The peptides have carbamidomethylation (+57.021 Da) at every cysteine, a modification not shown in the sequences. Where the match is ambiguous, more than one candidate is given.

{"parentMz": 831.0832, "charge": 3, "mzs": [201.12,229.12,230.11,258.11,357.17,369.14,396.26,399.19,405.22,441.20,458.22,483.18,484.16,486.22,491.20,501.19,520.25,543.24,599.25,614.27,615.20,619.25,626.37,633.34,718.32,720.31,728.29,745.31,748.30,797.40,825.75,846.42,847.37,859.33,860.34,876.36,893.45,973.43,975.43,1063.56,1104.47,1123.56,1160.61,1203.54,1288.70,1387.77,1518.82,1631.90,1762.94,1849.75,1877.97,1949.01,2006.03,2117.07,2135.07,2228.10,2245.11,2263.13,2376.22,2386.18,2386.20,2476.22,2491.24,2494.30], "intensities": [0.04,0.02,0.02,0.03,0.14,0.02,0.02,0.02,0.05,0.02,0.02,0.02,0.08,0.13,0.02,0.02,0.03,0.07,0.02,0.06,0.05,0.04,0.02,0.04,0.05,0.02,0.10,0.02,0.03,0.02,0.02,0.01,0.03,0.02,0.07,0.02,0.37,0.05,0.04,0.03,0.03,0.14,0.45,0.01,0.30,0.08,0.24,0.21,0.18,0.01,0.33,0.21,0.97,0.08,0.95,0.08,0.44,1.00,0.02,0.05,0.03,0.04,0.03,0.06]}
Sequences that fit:
1. DIQEGADMLMVKPGLPYLDMVR - high
Molecular formula: C109H179N27O33S3
Theoretical neutral mass: 2490.2321 Da
Explained intensity: 87%
Backbone bonds with an ion: 17 of 21
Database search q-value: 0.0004
Source protein: Delta-aminolevulinic acid dehydratase (Alad, P10518)
Location: 241-262
Species: Mus musculus
Measured neutral mass: 2490.228 Da
Order taken from the database: G14-L15, P16-Y17, M20-R22
Peaks accounted for: 2263.13 (y20) | 2006.03 (y18) | 2135.07 (y19) | 1160.61 (y10) | 2245.11 (y20-18) | 893.45 (y7) | 1877.97 (y16) | 1288.70 (y11) | 1518.82 (y13) | 1949.01 (y17) | 1631.90 (y14) | 1762.94 (y15) | 1123.56 (y20-17^2) | 357.17 (b3) | 486.22 (b4) | 2117.07 (y19-18) | 1387.77 (y12) | 860.34 (b8) | 543.24 (b5) | 614.27 (b6) | 405.22 (y3) | 973.43 (b9) | 633.34 (y5) | 201.12 (a2) | 1104.47 (b10) | 2491.24 (precursor) | 1063.56 (y9) | 520.25 (y4) | 491.20 (int. DMLM) | 458.22 (a4) | 229.12 (b2) | 2376.22 (y21) | 1203.54 (b11)

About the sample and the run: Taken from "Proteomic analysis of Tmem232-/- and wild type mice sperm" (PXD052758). The analysed material came from Mus musculus. Experimental condition: material: sperm from caudal epididymis; time: 8 weeks old; multiplexed genotypes: Tmem232 knockout and wild type. Protease used: trypsin. The measurements were made on timsTOF Pro. These are deconvoluted peaks, so an ion of higher charge, the precursor included, can appear at its 1+ m/z.